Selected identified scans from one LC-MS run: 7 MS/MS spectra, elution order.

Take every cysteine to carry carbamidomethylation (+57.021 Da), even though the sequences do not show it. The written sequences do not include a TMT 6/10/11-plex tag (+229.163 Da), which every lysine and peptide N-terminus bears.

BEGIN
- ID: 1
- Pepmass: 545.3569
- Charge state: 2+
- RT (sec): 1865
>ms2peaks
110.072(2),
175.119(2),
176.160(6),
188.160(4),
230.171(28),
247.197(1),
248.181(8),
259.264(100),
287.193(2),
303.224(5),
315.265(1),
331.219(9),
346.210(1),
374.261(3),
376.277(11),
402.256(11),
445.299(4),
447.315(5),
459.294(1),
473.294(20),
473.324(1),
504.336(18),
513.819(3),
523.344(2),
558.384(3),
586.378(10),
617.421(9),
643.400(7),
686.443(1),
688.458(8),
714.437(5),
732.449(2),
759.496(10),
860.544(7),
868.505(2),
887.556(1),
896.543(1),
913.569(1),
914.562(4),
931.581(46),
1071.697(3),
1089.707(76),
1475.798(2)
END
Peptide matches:
1. TAAIGAK, confident
Modified residues: only the fixed ones
Labelled peaks:
- 230.171: intact tag
- 303.224: a1
- 331.219: b1
- 374.261: a2
- 376.277: y1
- 402.256: b2
- 445.299: a3
- 447.315: y2
- 473.294: b3
- 504.336: y3
- 558.384: a4
- 586.378: b4
- 617.421: y4
- 643.400: b5
- 686.443: a6
- 688.458: y5
- 714.437: b6
- 759.496: y6
- 1089.707: precursor

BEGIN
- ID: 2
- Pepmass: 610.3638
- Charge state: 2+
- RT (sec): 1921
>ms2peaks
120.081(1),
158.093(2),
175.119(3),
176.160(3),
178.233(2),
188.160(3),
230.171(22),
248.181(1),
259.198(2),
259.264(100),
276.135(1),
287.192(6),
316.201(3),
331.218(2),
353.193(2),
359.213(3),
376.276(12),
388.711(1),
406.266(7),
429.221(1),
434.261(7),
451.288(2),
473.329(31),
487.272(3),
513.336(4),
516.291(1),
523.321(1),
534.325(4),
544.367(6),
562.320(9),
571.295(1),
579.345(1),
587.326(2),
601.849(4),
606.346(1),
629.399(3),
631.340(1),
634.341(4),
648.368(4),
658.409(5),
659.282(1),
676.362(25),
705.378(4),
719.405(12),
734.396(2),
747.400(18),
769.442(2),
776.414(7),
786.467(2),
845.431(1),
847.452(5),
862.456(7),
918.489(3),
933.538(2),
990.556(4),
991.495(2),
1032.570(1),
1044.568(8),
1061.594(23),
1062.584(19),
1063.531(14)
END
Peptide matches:
1. GFQNAPK, confident
Modified residues: only the fixed ones
Labelled peaks:
- 120.081: Imm-F
- 230.171: intact tag
- 259.198: a1
- 287.192: b1
- 376.276: y1
- 406.266: a2
- 434.261: b2
- 473.329: y2
- 534.325: a3
- 544.367: y3
- 562.320: b3
- 601.849: precursor-NH3++
- 648.368: a4
- 658.409: y4
- 676.362: b4
- 719.405: a5
- 747.400: b5
- 769.442: y5-NH3
- 786.467: y5
- 933.538: y6
Likely interfering peptide: EQFAAAAAGR (2+), giving y1 175.119, b2 487.272, y6 516.291, y7 587.326, b3 634.341, b4 705.378, y8 734.396, b5 776.414, b6 847.452, y9 862.456, b7 918.489

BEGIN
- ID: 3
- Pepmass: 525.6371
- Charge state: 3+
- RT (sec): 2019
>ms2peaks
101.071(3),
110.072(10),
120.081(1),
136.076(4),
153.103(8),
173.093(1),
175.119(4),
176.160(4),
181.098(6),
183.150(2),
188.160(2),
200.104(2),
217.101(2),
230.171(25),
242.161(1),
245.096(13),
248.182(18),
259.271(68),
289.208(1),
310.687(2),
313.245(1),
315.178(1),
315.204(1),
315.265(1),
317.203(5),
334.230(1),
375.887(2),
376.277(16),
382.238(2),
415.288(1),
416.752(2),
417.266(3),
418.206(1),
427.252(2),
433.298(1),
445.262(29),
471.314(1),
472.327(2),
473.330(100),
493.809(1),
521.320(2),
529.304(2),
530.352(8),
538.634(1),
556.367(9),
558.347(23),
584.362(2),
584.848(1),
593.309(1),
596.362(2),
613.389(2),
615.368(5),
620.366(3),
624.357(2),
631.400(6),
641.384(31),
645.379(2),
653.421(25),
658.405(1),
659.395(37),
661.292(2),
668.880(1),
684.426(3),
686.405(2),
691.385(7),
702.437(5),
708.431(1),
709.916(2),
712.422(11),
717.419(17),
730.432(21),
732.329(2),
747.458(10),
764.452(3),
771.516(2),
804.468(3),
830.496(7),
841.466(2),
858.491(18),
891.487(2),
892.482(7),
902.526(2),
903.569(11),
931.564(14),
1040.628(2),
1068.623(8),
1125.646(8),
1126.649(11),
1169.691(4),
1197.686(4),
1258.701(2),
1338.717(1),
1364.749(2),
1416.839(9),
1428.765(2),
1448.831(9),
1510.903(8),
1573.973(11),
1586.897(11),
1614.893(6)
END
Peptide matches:
1. SQLTAQPM(+15.99)PK, confident
Modified residues: oxidation on M8
Labelled peaks:
- 101.071: Imm-Q
- 173.093: internal TA
- 200.104: internal AQ
- 217.101: internal PM(+15.99)-CO
- 230.171: intact tag
- 245.096: internal PM(+15.99)
- 289.208: a1
- 310.687: y3++
- 317.203: b1
- 376.277: y1
- 417.266: a2
- 427.252: b2-H2O
- 445.262: b2
- 473.330: y2
- 530.352: a3
- 556.367: y3-CH4SO
- 558.347: b3
- 620.366: y3
- 631.400: a4
- 641.384: b4-H2O
- 653.421: y4-CH4SO
- 659.395: b4
- 702.437: a5
- 712.422: b5-H2O
- 717.419: y4
- 730.432: b5
- 830.496: a6
- 841.466: b6-NH3
- 858.491: b6
- 1258.701: y9

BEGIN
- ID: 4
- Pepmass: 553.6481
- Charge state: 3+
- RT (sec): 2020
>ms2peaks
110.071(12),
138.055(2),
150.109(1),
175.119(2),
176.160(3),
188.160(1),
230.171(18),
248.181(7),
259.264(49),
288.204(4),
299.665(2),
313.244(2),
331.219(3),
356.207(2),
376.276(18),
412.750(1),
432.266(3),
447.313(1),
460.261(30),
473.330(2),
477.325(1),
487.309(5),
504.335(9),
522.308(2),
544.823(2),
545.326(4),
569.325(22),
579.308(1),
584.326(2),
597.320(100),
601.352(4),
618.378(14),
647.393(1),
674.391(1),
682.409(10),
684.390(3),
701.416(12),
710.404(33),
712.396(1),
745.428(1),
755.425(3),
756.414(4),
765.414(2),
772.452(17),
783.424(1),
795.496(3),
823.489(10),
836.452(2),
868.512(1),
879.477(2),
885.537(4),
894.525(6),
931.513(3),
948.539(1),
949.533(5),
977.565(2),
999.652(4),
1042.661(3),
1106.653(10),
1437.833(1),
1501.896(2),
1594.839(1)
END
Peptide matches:
1. TEHLLAM(+15.99)NQK, confident
Modified residues: oxidation on M7
Labelled peaks:
- 110.071: Imm-H
- 230.171: intact tag
- 331.219: b1
- 376.276: y1
- 432.266: a2
- 460.261: b2
- 487.309: y2-NH3
- 504.335: y2
- 569.325: a3
- 579.308: b3-H2O
- 597.320: b3
- 601.352: y3-NH3
- 618.378: y3
- 682.409: a4
- 701.416: y4-CH4SO
- 710.404: b4
- 765.414: y4
- 772.452: y5-CH4SO
- 795.496: a5
- 823.489: b5
- 836.452: y5
- 885.537: y6-CH4SO
- 894.525: b6
- 949.533: y6
- 977.565: b7-CH4SO

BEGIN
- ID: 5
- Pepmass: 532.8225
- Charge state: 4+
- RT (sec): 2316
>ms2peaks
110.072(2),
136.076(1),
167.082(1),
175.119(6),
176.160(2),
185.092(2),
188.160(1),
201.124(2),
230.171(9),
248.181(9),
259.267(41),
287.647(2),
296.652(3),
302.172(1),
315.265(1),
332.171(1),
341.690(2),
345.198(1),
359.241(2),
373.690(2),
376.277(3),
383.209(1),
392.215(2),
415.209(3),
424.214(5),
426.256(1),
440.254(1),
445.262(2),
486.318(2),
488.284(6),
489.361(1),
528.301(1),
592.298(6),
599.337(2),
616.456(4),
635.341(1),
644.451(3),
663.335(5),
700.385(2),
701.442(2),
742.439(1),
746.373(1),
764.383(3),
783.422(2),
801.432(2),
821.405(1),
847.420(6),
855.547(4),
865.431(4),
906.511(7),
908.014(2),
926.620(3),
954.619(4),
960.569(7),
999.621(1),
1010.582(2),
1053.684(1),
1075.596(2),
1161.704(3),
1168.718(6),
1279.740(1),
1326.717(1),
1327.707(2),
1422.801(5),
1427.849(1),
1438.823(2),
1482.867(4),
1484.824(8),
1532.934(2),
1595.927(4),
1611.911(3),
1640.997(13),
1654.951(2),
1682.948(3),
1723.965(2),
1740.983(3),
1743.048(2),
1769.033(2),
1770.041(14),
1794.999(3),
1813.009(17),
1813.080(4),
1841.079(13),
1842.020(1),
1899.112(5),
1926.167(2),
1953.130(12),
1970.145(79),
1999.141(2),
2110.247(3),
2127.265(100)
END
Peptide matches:
1. GKPNVVDKDEAIR, confident
Modified residues: only the fixed ones
Labelled peaks:
- 175.119: y1
- 230.171: intact tag
- 359.241: y3
- 488.284: y4
- 616.456: a2
- 644.451: b2
- 855.547: b4
- 926.620: a5
- 954.619: b5
- 960.569: y6
- 1053.684: b6
- 1075.596: y7
- 1168.718: b7
- 1484.824: y11
- 1640.997: b9
- 1770.041: b10
- 1813.080: a11
- 1841.079: b11

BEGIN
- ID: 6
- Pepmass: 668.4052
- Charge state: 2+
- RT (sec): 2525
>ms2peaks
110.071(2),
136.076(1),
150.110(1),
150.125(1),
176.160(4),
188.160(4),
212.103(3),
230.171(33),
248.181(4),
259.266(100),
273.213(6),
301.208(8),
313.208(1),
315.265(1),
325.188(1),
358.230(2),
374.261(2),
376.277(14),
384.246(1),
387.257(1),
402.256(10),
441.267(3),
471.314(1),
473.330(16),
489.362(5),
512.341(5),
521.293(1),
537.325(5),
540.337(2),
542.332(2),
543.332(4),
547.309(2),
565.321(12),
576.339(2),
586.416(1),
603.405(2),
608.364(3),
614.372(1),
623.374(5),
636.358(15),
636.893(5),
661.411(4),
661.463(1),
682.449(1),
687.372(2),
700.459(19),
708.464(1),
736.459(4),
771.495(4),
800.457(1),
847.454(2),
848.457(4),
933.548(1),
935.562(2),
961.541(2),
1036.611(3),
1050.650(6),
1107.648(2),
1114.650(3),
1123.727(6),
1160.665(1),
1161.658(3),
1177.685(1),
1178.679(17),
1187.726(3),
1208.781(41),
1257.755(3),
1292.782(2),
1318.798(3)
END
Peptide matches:
1. ATYAPNIK, confident
Modified residues: only the fixed ones
Labelled peaks:
- 136.076: Imm-Y
- 230.171: intact tag
- 273.213: a1
- 301.208: b1
- 325.188: internal PNI
- 374.261: a2
- 376.277: y1
- 384.246: b2-H2O
- 402.256: b2
- 489.362: y2
- 537.325: a3
- 547.309: b3-H2O
- 565.321: b3
- 603.405: y3
- 608.364: a4
- 636.358: b4
- 682.449: y4-H2O
- 700.459: y4
- 771.495: y5
- 847.454: b6

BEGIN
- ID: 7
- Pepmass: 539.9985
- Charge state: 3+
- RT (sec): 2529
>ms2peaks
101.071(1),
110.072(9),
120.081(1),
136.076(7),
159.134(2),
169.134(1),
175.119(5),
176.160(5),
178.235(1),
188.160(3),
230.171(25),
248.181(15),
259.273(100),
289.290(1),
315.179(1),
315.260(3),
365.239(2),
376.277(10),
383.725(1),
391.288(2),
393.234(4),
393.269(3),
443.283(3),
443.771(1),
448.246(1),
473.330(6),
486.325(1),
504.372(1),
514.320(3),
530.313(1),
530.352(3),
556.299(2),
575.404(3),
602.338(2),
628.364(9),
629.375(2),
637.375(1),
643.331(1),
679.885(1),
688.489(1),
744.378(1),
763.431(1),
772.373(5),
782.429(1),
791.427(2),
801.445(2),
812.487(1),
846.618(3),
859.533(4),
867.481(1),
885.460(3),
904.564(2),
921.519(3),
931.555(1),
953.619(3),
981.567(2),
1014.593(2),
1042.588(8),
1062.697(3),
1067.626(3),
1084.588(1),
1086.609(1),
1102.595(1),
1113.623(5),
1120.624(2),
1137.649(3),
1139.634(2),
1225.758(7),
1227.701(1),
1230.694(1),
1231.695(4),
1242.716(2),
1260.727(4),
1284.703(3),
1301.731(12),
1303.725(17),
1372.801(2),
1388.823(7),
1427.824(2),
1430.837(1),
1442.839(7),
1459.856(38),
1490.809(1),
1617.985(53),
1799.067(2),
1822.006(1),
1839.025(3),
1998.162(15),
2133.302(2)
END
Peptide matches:
1. YYSEIKK, fairly confident
Modified residues: only the fixed ones
Labelled peaks:
- 136.076: Imm-Y
- 230.171: intact tag
- 365.239: a1
- 376.277: y1
- 393.234: b1
- 556.299: b2
- 643.331: b3
- 744.378: a4
- 772.373: b4
- 846.618: y3
- 885.460: b5
- 1062.697: y5
- 1225.758: y6
- 1242.716: b6
- 1617.985: precursor

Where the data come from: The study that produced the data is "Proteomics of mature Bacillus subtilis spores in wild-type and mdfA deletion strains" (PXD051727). The material is from Bacillus subtilis PY79. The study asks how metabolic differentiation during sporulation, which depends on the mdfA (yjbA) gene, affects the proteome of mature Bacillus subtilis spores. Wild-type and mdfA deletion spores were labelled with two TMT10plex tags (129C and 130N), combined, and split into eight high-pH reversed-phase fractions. The sample: strain: PY79; material: mature spores; extract: high pH reversed-phase peptide fraction; fraction: 5. The peptides come from proteins digested with trypsin. Measured on Orbitrap Fusion.